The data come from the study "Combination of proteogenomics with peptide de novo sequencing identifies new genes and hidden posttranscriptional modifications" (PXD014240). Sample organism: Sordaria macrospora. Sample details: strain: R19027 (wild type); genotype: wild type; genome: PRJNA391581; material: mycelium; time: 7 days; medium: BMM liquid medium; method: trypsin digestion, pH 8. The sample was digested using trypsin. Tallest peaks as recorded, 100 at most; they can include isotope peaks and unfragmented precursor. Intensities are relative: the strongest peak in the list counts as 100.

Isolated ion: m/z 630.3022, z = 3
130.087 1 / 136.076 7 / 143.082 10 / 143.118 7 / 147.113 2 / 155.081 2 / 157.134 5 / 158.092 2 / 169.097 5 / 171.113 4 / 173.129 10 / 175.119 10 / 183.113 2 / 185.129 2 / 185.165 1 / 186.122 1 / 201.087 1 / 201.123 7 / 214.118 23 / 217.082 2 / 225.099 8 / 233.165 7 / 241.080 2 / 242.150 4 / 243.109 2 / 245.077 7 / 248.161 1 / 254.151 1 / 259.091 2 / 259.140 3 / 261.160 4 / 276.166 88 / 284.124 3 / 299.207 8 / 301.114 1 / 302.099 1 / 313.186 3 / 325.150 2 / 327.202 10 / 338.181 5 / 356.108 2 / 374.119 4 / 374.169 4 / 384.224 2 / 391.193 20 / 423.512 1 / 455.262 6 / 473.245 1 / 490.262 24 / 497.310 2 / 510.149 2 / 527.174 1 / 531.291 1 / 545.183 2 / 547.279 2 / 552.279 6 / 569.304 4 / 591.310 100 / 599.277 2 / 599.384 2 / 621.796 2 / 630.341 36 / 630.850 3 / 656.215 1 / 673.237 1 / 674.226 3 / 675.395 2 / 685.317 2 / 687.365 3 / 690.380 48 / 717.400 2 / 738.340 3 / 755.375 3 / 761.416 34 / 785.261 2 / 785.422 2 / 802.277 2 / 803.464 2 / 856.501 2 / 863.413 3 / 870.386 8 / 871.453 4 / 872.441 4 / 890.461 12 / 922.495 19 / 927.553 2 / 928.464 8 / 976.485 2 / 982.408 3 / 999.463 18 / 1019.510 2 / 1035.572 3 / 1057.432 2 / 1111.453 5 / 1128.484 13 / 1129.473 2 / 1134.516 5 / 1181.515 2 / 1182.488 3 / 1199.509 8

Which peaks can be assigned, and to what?
| m/z | ion |
|---|---|
| 143.082 | b2+ |
| 143.118 | int(AV-CO) |
| 157.134 | int(AL-CO) |
| 158.092 | y1-NH3+ |
| 171.113 | int(AV) |
| 173.129 | int(VT-CO) |
| 175.119 | y1+ |
| 183.113 | int(VT-H2O) |
| 185.129 | int(AL) |
| 186.122 | a3+ |
| 201.087 | int(EA) |
| 201.123 | int(VT) |
| 214.118 | b3+ |
| 217.082 | int(DT) |
| 241.080 | int(EE-H2O) |
| 242.150 | int(LQ) |
| 243.109 | int(QN) |
| 245.077 | int(ED) |
| 259.091 | int(EE) |
| 259.140 | y2-NH3+ |
| 276.166 | y2+ |
| 299.207 | a4+ |
| 301.114 | int(NGE) |
| 302.099 | int(GED) |
| 313.186 | int(ALQ) |
| 327.202 | b4+ |
| 356.108 | int(EDE-H2O) |
| 374.119 | int(EDE) |
| 374.169 | y3-NH3+ |
| 384.224 | int(AALQ) |
| 391.193 | y3+ |
| 455.262 | b5+ |
| 490.262 | y4+ |
| 552.279 | b6-NH3+ |
| 569.304 | b6+ |
| 591.310 | y5+ |
| 690.380 | y6+ |
| 738.340 | b8-NH3+ |
| 755.375 | b8+ |
| 761.416 | y7+ |
| 870.386 | b9+ |
| 872.441 | y8-H2O+ |
| 890.461 | y8+ |
| 982.408 | b10-NH3+ |
| 1019.510 | y9+ |
| 1111.453 | b11-NH3+ |
| 1128.484 | b11+ |
| 1134.516 | y10+ |
| 1181.515 | b12-H2O+ |
| 1182.488 | b12-NH3+ |
| 1199.509 | b12+ |

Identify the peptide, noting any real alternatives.
1) AAALQNGEDEEAVTVDTR - secure, 99%